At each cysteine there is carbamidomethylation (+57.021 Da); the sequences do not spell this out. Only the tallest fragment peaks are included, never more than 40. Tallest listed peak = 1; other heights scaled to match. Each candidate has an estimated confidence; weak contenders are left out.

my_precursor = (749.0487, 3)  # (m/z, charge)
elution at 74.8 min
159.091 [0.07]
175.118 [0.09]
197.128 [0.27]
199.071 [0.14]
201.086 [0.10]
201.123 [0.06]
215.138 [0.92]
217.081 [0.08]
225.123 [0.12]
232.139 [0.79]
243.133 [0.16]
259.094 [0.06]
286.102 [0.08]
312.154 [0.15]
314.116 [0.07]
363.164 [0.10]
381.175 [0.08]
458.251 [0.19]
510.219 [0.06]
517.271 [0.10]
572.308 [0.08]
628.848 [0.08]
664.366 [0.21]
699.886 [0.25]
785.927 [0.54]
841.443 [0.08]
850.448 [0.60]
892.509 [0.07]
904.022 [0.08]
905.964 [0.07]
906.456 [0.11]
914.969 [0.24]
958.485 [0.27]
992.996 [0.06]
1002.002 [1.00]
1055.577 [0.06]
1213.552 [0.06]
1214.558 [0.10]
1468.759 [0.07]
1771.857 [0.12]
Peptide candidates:
- EISSEEATAAIIDRIEAVDGR (99%)
Modified residues: none
Calculated monoisotopic mass: 2244.1234 Da
Intensity explained: 83%
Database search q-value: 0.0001
Order not shown by the fragments: E1-I2, A7-T8, I12-D13, R14-E16, A17-D19
Annotation: 1002.002 is y19++, 215.138 is a2, 232.139 is y2, 850.448 is y16++, 785.927 is y15++, 958.485 is y18++, 699.886 is y13++, 914.969 is y17++, 664.366 is y12++, 458.251 is y8++, 243.133 is b2, 312.154 is b3-H2O, 199.071 is internal SE-H2O, 225.123 is b2-H2O, 906.456 is y17-NH3++, 201.086 is internal EA, 517.271 is y5, 175.118 is y1, 841.443 is y16-H2O++, 628.848 is y11++, 217.081 is internal SE, 572.308 is y10++, 905.964 is y17-H2O++, 992.996 is y19-H2O++, 201.123 is internal IS

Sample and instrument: The sample was prepared from Moorella thermoacetica ATCC 39073. Sample details: strain: ATCC 39073; material: spores; treatment: sporulation at 55 °C; medium: meat liver agar; extract: total spore protein extract. enzyme=trypsin. Note that the data were acquired on Exactive Plus with HCD fragmentation.